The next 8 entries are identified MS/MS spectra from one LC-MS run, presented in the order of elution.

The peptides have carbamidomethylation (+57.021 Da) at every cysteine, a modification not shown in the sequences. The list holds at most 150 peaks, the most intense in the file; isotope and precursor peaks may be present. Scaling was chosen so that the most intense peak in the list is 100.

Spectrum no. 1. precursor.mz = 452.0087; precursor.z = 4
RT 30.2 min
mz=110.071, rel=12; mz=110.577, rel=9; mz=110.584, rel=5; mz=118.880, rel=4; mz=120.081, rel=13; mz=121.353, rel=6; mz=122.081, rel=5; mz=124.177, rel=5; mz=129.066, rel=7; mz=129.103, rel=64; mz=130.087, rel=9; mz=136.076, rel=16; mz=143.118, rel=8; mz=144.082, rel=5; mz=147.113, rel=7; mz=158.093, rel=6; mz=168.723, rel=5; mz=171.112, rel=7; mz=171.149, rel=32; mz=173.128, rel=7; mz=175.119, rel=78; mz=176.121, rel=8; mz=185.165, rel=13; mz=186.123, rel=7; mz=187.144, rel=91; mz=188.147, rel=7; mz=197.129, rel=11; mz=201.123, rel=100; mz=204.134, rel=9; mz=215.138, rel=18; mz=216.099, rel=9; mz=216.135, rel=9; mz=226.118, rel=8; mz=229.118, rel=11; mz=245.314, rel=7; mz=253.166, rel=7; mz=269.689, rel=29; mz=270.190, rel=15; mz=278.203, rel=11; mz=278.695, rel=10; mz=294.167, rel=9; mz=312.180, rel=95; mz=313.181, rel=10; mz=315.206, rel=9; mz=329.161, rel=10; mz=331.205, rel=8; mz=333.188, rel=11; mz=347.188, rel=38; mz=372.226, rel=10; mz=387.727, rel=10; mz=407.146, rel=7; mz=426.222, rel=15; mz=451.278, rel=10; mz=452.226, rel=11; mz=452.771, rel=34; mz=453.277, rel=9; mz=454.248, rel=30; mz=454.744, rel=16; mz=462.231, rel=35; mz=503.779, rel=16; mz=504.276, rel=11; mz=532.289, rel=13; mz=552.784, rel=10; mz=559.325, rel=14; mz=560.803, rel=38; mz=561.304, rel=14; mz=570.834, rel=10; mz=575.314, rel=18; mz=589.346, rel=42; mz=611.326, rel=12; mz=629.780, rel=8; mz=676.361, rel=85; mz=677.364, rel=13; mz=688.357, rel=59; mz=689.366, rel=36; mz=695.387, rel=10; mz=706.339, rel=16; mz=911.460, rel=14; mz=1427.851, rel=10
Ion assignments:
175.12	y1
312.18	y2
426.22	y3
454.25	y7++
503.78	y8++
560.80	y9++
611.33	y10++
129.10	b2++
372.23	b3
158.09	y1-NH3
294.17	y2-H2O
110.07	H immonium
176.12	y1 13C
313.18	y2 13C
504.28	y8++ 13C
561.30	y9++ 13C
Match: KKN(+0.98)VLTNVLRPDNHR, confident
Mass error: -0.6 ppm
Neutral mass: 1804.006 Da

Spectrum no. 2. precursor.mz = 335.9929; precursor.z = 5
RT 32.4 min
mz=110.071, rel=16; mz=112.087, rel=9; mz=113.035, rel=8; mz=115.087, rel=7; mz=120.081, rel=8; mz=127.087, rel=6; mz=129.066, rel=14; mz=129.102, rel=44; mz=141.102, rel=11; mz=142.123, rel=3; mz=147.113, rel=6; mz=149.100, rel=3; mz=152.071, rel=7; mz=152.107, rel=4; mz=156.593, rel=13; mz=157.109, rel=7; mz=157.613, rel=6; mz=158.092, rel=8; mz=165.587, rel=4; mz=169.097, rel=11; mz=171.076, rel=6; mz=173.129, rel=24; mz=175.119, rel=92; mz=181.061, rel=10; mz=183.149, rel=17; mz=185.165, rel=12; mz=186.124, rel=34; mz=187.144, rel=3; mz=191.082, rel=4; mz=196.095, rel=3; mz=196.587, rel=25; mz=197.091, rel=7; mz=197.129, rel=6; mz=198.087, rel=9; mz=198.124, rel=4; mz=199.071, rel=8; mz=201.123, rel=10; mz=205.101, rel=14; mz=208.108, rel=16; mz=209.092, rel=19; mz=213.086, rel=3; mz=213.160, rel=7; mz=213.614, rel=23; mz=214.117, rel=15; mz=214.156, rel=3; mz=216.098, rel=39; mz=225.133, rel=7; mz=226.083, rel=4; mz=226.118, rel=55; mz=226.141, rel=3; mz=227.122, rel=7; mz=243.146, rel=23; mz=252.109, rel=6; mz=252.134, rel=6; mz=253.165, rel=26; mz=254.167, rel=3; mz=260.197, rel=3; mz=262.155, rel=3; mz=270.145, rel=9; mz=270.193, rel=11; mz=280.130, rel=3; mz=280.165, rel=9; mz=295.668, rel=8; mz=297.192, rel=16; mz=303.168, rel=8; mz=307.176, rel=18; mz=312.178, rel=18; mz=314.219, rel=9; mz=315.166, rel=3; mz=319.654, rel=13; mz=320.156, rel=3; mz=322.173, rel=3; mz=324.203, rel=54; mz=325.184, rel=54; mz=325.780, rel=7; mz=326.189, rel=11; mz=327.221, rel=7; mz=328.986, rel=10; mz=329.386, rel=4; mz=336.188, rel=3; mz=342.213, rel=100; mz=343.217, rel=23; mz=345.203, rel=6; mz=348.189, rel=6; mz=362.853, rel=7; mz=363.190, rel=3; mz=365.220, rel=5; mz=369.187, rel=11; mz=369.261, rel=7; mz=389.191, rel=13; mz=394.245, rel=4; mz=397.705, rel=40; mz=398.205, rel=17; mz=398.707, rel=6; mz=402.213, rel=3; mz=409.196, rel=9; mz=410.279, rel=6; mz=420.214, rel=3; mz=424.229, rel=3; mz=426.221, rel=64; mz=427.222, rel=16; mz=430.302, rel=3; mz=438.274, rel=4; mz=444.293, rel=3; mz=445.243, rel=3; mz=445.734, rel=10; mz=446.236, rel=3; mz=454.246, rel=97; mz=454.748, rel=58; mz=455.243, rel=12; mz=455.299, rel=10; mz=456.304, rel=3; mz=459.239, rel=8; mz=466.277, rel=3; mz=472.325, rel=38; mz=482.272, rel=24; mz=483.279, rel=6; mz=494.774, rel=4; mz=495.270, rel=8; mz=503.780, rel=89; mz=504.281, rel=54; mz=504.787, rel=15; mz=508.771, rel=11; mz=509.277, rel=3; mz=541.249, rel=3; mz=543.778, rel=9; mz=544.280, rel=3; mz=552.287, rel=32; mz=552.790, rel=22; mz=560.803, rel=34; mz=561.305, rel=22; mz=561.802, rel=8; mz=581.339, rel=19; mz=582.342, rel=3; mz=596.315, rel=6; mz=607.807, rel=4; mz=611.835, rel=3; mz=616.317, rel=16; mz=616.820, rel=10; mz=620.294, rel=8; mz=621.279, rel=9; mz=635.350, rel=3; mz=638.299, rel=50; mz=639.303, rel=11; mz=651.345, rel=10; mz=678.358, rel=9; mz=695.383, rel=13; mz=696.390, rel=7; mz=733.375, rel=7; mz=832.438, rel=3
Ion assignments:
175.12	y1
312.18	y2
156.59	y2++
426.22	y3
213.61	y3++
541.25	y4
638.30	y5
319.65	y5++
397.71	y6++
454.25	y7++
303.17	y7+++
503.78	y8++
560.80	y9++
243.15	b2
342.21	b3
455.30	b4
157.11	y1-H2O
158.09	y1-NH3
409.20	y3-NH3
205.10	y3-NH3++
620.29	y5-H2O
621.28	y5-NH3
389.19	y6-NH3++
445.24	y7-H2O++
445.73	y7-NH3++
494.77	y8-H2O++
495.27	y8-NH3++
552.29	y9-NH3++
225.13	b2-H2O
226.12	b2-NH3
324.20	b3-H2O
325.18	b3-NH3
438.27	b4-NH3
314.22	a3
185.17	internal-VL-CO
186.12	internal-NV-CO
198.09	internal-TN-H2O
213.09	internal-PD
213.16	internal-VL
214.12	internal-NV
216.10	internal-TN
252.11	internal-NH
270.19	internal-LR
315.17	internal-TNV
369.19	internal-RPD
369.26	internal-VLR
482.27	internal-LRPD
110.07	H immonium
112.09	R-NH3 immonium
227.12	b2-NH3 13C
320.16	y5++ 13C
326.19	b3-NH3 13C
343.22	b3 13C
398.21	y6++ 13C
398.71	y6++ 13C2
427.22	y3 13C
446.24	y7-NH3++ 13C
454.75	y7++ 13C
456.30	b4 13C
483.28	internal-LRPD 13C
504.28	y8++ 13C
504.79	y8++ 13C2
552.79	y9-NH3++ 13C
561.31	y9++ 13C
561.80	y9++ 13C2
639.30	y5 13C
Match: KNVLTNVLRPDNHR, confident
Mass error: +0.2 ppm
Neutral mass: 1674.928 Da

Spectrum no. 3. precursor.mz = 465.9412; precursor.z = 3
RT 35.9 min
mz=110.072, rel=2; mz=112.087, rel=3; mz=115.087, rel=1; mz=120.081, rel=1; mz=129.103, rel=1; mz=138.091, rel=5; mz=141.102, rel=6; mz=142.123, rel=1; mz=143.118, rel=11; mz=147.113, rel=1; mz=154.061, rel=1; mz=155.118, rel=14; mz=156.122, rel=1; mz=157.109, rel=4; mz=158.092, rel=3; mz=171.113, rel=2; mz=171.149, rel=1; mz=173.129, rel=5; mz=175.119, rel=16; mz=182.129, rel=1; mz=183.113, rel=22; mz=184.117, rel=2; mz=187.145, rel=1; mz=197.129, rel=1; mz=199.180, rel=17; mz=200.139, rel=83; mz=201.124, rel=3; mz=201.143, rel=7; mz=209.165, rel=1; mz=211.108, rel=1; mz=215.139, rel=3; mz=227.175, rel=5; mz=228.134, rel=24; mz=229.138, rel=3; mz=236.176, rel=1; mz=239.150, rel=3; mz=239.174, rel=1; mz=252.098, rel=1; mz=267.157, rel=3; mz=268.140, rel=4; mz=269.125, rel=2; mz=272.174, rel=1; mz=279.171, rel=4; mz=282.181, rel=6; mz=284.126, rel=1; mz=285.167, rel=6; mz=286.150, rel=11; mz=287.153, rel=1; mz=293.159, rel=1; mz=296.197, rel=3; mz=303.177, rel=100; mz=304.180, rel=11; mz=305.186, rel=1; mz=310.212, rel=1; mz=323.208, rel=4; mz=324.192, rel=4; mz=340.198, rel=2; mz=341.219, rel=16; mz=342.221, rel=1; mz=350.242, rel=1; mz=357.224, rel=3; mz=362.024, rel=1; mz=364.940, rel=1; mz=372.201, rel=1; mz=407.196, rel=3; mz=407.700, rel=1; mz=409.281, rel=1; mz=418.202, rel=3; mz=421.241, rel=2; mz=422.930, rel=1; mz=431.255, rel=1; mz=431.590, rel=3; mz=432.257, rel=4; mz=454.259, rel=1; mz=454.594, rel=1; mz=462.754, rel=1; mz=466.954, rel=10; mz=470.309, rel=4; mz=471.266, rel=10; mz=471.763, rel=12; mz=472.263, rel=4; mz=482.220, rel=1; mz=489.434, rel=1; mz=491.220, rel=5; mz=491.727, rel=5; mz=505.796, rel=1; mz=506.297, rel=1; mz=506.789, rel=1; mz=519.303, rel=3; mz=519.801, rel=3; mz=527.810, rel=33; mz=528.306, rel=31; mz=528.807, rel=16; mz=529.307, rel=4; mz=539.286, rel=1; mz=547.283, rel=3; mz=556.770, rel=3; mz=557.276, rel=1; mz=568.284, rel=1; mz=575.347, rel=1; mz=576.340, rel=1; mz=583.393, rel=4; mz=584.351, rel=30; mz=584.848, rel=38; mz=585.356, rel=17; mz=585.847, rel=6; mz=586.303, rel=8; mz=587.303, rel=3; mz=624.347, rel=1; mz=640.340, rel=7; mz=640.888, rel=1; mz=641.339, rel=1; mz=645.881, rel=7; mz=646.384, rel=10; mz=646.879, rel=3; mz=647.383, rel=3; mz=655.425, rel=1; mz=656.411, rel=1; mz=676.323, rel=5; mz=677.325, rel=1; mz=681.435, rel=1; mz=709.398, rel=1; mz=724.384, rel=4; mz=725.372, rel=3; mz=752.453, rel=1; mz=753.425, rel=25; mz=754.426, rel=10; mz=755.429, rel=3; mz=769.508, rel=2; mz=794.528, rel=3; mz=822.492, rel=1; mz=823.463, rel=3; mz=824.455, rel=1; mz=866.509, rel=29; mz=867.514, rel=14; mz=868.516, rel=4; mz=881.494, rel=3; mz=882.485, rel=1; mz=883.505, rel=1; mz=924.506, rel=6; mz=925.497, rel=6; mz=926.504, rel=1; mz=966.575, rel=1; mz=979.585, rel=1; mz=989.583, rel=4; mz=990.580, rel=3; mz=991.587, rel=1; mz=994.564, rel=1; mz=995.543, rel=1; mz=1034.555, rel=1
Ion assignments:
175.12	y1
303.18	y2
418.20	y3
586.30	y5
421.24	y7++
471.76	y8++
584.85	y10++
228.13	b2
341.22	b3
157.11	y1-H2O
158.09	y1-NH3
285.17	y2-H2O
286.15	y2-NH3
725.37	y6-NH3
924.51	y8-H2O
925.50	y8-NH3
462.75	y8-H2O++
519.30	y9-H2O++
576.34	y10-NH3++
211.11	b2-NH3
323.21	b3-H2O
324.19	b3-NH3
200.14	a2
173.13	internal-TV-CO
183.11	internal-TV-H2O
187.15	internal-IT-CO
197.13	internal-IT-H2O
199.18	internal-LI-CO
201.12	internal-TV
215.14	internal-IT
227.18	internal-LI
284.13	internal-PAN(+0.98)
357.22	internal-TVR
470.31	internal-ITVR
112.09	R-NH3 immonium
184.12	internal-TV-H2O 13C
201.14	a2 13C
229.14	b2 13C
287.15	y2-NH3 13C
304.18	y2 13C
305.19	y2 13C2
342.22	b3 13C
472.26	y8++ 13C
519.80	y9-H2O++ 13C
587.30	y5 13C
926.50	y8-NH3 13C
Match: NLIITVRPAN(+0.98)QR, confident
Mass error: +1.7 ppm
Neutral mass: 1394.802 Da

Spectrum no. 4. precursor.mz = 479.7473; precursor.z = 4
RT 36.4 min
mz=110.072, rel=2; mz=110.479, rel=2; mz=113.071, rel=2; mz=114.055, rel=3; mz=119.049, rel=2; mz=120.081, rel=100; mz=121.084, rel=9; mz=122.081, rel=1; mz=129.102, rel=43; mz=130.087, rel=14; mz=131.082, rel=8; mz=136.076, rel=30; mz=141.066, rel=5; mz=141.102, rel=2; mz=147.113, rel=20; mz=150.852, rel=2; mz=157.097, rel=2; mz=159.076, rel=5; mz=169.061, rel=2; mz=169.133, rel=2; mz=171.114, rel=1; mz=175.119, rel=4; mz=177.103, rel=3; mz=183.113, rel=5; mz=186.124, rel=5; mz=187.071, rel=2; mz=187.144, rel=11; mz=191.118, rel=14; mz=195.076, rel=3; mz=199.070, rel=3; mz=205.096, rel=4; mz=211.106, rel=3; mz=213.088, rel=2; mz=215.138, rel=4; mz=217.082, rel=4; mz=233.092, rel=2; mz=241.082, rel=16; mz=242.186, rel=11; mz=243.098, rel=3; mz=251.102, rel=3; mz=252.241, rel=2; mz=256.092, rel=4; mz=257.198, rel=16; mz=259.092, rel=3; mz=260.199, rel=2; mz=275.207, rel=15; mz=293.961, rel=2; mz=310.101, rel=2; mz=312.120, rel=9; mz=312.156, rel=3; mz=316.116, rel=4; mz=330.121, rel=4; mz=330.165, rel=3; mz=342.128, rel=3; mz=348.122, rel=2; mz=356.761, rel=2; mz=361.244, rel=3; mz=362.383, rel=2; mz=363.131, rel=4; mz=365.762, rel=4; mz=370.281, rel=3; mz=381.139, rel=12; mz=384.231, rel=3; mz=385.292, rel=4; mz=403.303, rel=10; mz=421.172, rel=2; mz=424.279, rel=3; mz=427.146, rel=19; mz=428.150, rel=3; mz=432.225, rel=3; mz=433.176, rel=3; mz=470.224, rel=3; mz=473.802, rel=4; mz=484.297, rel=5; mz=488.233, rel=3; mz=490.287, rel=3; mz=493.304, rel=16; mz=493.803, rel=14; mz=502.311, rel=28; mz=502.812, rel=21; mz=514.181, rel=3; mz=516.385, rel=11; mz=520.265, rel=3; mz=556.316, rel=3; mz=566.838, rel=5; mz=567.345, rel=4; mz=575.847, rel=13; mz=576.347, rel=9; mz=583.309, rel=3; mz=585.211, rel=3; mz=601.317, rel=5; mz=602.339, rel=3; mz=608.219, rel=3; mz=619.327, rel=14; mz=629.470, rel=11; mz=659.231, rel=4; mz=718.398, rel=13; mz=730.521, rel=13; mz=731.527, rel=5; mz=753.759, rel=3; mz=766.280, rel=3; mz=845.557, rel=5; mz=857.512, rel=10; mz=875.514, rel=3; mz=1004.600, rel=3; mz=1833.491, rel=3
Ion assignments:
147.11	y1
275.21	y2
403.30	y3
516.39	y4
629.47	y5
730.52	y6
365.76	y6++
845.56	y7
473.80	y8++
502.31	y9++
575.85	y10++
384.23	y10+++
259.09	b2
608.22	b5
766.28	b7
129.10	y1-H2O
130.09	y1-NH3
257.20	y2-H2O
385.29	y3-H2O
356.76	y6-H2O++
493.30	y9-H2O++
566.84	y10-H2O++
241.08	b2-H2O
312.12	b3-H2O
427.15	b4-H2O
131.08	internal-SA-CO
141.07	internal-SA-H2O
159.08	internal-SA
177.10	internal-FG-CO
187.07	internal-AD
187.14	internal-TL-CO
199.07	internal-TD-H2O
205.10	internal-FG
215.14	internal-TL
217.08	internal-TD
233.09	internal-YS-H2O
242.19	internal-IK
251.10	internal-YS
312.16	internal-DTL-H2O
316.12	internal-EAD
330.17	internal-DTL
370.28	internal-IKK
421.17	internal-FGTD
120.08	F immonium
136.08	Y immonium
121.08	F immonium 13C
428.15	b4-H2O 13C
493.80	y9-H2O++ 13C
502.81	y9++ 13C
567.35	y10-H2O++ 13C
576.35	y10++ 13C
731.53	y6 13C
Match: EEADYSAFGTDTLIKKK, confident
Mass error: +1.4 ppm
Neutral mass: 1914.960 Da

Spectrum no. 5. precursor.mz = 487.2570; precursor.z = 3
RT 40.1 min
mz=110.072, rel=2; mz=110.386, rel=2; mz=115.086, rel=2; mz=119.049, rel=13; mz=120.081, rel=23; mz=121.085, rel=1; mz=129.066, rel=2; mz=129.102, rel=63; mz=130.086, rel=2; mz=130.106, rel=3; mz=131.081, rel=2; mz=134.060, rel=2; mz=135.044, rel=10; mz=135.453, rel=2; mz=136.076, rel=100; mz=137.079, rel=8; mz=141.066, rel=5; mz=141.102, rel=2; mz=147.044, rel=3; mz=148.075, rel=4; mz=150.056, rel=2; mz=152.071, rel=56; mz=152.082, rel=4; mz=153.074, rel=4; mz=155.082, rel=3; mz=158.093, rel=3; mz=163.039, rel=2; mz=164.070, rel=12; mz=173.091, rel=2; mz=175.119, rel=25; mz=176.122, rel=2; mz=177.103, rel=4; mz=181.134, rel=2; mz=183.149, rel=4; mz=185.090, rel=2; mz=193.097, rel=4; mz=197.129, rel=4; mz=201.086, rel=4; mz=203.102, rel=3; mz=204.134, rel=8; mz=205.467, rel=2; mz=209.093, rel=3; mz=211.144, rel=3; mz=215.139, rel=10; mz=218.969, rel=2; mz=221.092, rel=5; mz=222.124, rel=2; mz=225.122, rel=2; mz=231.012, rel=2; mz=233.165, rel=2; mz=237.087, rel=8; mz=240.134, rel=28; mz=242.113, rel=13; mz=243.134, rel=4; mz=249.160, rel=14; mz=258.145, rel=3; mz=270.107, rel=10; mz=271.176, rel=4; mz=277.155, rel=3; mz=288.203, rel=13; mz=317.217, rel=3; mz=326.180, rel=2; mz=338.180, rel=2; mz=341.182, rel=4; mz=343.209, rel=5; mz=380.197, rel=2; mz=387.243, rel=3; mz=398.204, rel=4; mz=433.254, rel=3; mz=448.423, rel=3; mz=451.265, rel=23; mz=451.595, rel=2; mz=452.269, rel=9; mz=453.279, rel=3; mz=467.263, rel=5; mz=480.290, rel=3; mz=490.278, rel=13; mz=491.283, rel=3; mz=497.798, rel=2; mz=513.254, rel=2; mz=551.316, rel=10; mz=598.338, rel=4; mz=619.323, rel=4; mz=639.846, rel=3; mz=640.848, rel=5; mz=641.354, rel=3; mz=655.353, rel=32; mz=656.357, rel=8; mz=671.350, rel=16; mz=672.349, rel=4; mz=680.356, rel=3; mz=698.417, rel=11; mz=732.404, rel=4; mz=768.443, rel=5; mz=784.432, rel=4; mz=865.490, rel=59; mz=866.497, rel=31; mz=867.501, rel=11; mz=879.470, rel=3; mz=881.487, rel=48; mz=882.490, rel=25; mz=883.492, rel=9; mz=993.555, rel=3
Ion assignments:
175.12	y1
288.20	y2
451.27	y3
598.34	y4
655.35	y5
768.44	y6
865.49	y7
433.25	y7++
640.85	y11++
158.09	y1-NH3
271.18	y2-NH3
152.08	a1
110.07	H immonium
120.08	F immonium
136.08	Y immonium
121.09	F immonium 13C
137.08	Y immonium 13C
176.12	y1 13C
452.27	y3 13C
641.35	y11++ 13C
656.36	y5 13C
866.50	y7 13C
867.50	y7 13C2
Match: (+42.01)-HGSDRPLGFYIR, probable
Mass error: +8.5 ppm
Neutral mass: 1458.749 Da

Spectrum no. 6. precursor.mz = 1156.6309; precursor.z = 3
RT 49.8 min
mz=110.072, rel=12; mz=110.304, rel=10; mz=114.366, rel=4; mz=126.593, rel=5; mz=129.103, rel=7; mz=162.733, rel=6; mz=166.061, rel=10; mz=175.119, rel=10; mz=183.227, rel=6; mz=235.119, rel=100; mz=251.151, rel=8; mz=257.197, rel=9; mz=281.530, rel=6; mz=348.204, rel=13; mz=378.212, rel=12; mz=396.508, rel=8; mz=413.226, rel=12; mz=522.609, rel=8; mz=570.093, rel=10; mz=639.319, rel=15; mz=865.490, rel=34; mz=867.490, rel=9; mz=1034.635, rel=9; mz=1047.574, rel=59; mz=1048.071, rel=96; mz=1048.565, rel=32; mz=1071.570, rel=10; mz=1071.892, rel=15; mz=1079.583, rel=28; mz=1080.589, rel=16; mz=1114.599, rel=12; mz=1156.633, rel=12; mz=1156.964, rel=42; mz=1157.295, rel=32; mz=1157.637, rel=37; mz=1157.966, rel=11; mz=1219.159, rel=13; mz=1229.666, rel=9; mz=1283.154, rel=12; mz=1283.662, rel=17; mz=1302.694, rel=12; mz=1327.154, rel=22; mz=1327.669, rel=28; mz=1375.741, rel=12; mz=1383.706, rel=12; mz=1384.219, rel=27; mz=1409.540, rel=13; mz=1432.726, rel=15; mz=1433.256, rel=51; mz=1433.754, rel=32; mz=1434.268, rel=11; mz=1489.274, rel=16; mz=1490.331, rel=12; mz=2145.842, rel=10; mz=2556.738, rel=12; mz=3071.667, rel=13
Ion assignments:
175.12	y1
413.23	y3
639.32	y5
865.49	y7
1079.58	y9
1047.57	y18++
1283.15	y22++
1432.73	y25++
1489.27	y26++
257.20	b2
129.10	b2++
1034.64	b9
1156.63	prec+++
348.20	internal-PHI
110.07	H immonium
1048.07	y18++ 13C
1048.57	y18++ 13C2
1080.59	y9 13C
1156.96	prec+++ 13C
1157.30	prec+++ 13C2
1157.64	prec+++ 13C3
1283.66	y22++ 13C
Match: KKPHIVISMPQDFRPVSSIIDVDILPETHR, probable
Mass error: -1.4 ppm
Neutral mass: 3466.871 Da

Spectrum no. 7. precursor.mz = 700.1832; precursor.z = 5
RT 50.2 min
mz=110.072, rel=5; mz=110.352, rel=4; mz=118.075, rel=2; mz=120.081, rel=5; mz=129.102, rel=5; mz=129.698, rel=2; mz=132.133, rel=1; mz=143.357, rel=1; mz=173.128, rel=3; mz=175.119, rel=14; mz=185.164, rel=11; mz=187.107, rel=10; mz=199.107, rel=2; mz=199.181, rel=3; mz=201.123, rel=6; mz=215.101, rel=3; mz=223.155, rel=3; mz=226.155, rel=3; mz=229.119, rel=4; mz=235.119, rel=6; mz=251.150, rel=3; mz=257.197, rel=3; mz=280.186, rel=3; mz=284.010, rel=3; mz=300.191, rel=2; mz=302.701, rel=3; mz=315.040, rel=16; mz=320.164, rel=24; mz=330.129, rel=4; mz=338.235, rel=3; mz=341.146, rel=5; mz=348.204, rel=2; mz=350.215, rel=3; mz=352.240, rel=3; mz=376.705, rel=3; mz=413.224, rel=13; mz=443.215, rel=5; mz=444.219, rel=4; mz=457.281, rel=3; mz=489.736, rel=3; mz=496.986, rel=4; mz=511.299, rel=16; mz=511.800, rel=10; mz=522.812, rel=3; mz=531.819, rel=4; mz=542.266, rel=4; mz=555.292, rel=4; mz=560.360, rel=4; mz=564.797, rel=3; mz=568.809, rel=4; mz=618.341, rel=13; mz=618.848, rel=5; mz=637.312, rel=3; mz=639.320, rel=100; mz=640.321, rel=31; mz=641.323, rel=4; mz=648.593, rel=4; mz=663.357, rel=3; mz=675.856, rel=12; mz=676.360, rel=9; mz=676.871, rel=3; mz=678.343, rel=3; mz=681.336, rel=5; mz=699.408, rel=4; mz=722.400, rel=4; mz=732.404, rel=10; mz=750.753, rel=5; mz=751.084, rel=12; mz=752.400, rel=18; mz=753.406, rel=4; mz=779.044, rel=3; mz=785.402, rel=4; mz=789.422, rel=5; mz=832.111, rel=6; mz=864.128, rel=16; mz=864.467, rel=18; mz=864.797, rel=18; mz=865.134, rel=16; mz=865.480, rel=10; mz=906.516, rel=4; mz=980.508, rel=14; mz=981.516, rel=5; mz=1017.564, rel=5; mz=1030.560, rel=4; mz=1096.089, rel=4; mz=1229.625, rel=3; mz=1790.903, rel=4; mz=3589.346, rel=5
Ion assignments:
175.12	y1
511.30	y8++
568.81	y9++
618.34	y10++
675.86	y11++
732.40	y12++
750.75	y19+++
864.13	y22+++
226.16	b2
906.52	b8
681.34	y5-NH3
1229.63	b11-NH3
300.19	internal-VIS
330.13	internal-DVD
341.15	internal-PQD
348.20	internal-PHI
350.22	internal-HIV
443.22	internal-IDVD
110.07	H immonium
120.08	F immonium
511.80	y8++ 13C
618.85	y10++ 13C
676.36	y11++ 13C
751.08	y19+++ 13C
864.47	y22+++ 13C
864.80	y22+++ 13C2
865.13	y22+++ 13C3
Match: KPHIVISMPQDFRPVSSIIDVDILPETHRR at M+1, probable
Neutral mass: 3495.880 Da (M+1 peak)

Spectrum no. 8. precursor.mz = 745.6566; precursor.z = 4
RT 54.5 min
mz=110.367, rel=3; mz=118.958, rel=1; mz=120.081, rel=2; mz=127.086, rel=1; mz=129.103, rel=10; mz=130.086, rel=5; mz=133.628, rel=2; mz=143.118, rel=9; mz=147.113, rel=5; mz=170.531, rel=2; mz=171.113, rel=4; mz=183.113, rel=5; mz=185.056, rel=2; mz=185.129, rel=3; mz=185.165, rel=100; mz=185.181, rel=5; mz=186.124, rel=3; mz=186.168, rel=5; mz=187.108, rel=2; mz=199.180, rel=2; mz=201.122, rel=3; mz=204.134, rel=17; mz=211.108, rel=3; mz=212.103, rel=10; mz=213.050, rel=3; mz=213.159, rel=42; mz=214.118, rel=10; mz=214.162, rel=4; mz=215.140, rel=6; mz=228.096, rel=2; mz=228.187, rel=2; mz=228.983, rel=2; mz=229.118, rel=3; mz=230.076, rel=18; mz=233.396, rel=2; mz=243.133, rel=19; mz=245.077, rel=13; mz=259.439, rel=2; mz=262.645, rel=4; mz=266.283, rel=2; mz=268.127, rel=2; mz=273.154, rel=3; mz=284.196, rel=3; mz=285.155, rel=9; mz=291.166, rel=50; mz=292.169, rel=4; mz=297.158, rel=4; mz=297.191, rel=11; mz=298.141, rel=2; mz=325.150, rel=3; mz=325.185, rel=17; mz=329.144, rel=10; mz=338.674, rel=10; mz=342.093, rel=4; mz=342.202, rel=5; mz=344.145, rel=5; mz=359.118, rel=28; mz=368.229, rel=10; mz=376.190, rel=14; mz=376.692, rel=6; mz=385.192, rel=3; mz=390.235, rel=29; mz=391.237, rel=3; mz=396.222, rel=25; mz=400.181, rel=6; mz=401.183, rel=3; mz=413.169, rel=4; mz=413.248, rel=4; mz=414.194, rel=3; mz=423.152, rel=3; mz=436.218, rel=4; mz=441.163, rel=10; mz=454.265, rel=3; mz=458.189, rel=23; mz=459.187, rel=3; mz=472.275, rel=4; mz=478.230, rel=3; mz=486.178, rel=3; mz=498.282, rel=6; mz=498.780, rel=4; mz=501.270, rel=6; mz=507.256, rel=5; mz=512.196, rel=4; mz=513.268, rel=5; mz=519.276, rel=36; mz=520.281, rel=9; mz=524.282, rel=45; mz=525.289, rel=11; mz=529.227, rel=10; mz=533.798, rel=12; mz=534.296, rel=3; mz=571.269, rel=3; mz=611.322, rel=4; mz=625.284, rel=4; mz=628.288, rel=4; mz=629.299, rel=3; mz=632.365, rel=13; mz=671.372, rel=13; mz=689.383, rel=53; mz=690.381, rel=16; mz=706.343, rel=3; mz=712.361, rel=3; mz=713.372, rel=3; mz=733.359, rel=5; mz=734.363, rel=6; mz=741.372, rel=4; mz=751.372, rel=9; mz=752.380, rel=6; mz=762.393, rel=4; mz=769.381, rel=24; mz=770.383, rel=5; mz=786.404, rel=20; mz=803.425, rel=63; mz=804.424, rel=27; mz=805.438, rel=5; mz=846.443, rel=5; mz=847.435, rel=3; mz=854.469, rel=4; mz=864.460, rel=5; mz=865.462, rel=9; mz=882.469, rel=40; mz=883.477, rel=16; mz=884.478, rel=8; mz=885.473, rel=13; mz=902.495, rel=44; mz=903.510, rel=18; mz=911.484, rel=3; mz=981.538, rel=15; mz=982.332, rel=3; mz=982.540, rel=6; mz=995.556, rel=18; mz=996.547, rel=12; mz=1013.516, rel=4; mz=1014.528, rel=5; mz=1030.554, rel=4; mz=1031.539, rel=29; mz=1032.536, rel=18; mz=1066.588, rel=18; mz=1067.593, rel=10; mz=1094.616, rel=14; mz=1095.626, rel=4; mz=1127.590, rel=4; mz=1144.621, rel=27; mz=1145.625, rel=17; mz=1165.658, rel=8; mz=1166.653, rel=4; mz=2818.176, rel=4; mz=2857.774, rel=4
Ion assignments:
147.11	y1
204.13	y2
291.17	y3
390.24	y4
519.28	y5
632.37	y6
689.38	y7
803.43	y8
902.50	y9
1031.54	y10
1144.62	y11
213.16	b2
981.54	b11
1094.62	b12
129.10	y1-H2O
130.09	y1-NH3
186.12	y2-H2O
187.11	y2-NH3
273.15	y3-H2O
501.27	y5-H2O
671.37	y7-H2O
786.40	y8-NH3
885.47	y9-NH3
1127.59	y11-NH3
185.17	a2
143.12	internal-GL-CO
171.11	internal-GL
185.13	internal-LA
201.12	internal-EV-CO
211.11	internal-EV-H2O
212.10	internal-PGG
214.12	internal-VN
215.14	internal-LE-CO
229.12	internal-EV
230.08	internal-ND
243.13	internal-LE
245.08	internal-DE
284.20	internal-GLL
285.16	internal-AVN
325.19	internal-PGGL
329.14	internal-VND
342.20	internal-EVL
344.15	internal-DEV
359.12	internal-NDE
396.22	internal-PGGLA
400.18	internal-AVND
458.19	internal-VNDE
524.28	internal-PGGLAQ
186.17	a2 13C
214.16	b2 13C
292.17	y3 13C
391.24	y4 13C
401.18	internal-AVND 13C
520.28	y5 13C
525.29	internal-PGGLAQ 13C
690.38	y7 13C
804.42	y8 13C
982.54	b11 13C
1032.54	y10 13C
1095.63	b12 13C
1145.63	y11 13C
Match: LVPGGLAQSTGLLAVNDEVLEVNGIEVSGK at M+1, probable
Neutral mass: 2978.597 Da (M+1 peak)

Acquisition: Derived from Homo sapiens. Protease: trypsin. The peptide ions were fragmented by HCD.